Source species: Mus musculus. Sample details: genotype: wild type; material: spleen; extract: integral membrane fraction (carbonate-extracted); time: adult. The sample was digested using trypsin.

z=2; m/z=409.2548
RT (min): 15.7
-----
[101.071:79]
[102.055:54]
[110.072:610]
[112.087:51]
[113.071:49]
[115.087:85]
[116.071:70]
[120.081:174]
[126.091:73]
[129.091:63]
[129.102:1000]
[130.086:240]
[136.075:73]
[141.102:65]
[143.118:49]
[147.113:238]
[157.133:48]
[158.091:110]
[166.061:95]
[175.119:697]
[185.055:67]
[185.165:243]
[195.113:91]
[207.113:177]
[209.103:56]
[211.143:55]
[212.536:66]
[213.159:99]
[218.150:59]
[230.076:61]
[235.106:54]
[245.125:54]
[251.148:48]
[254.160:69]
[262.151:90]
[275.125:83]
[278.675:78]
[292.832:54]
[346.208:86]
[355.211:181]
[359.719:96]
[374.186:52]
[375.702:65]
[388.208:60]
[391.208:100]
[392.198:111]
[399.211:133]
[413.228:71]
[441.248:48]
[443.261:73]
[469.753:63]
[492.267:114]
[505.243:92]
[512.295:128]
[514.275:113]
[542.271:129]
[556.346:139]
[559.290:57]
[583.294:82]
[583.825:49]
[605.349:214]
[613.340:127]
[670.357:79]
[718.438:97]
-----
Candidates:
1. VLLHHAK: 99%
Modifications: none; Error: -2.4 ppm; Cleavages seen: 6 of 6; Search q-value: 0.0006; Source protein: Patatin-like phospholipase domain-containing protein 6 (Pnpla6, Q3TRM4); Species: Mus musculus; Residues the ladder does not order: none
Marked peaks:
-----
[101.071:79] ?
[102.055:54] ?
[110.072:610] immonium H
[112.087:51] ?
[113.071:49] ?
[115.087:85] ?
[116.071:70] ?
[120.081:174] ?
[126.091:73] ?
[129.091:63] ?
[129.102:1000] y1-H2O
[130.086:240] y1-NH3
[136.075:73] ?
[141.102:65] ?
[143.118:49] ?
[147.113:238] y1
[157.133:48] ?
[158.091:110] ?
[166.061:95] ?
[175.119:697] ?
[185.055:67] ?
[185.165:243] a2
[195.113:91] ?
[207.113:177] ?
[209.103:56] ?
[211.143:55] ?
[212.536:66] ?
[213.159:99] b2
[218.150:59] y2
[230.076:61] ?
[235.106:54] ?
[245.125:54] ?
[251.148:48] ?
[254.160:69] ?
[262.151:90] ?
[275.125:83] ?
[278.675:78] ?
[292.832:54] ?
[346.208:86] ?
[355.211:181] y3
[359.719:96] y6++
[374.186:52] ?
[375.702:65] ?
[388.208:60] int(LHH)
[391.208:100] ?
[392.198:111] ?
[399.211:133] ?
[413.228:71] ?
[441.248:48] ?
[443.261:73] ?
[469.753:63] ?
[492.267:114] y4
[505.243:92] ?
[512.295:128] ?
[514.275:113] ?
[542.271:129] ?
[556.346:139] ?
[559.290:57] ?
[583.294:82] ?
[583.825:49] ?
[605.349:214] y5
[613.340:127] ?
[670.357:79] ?
[718.438:97] y6
-----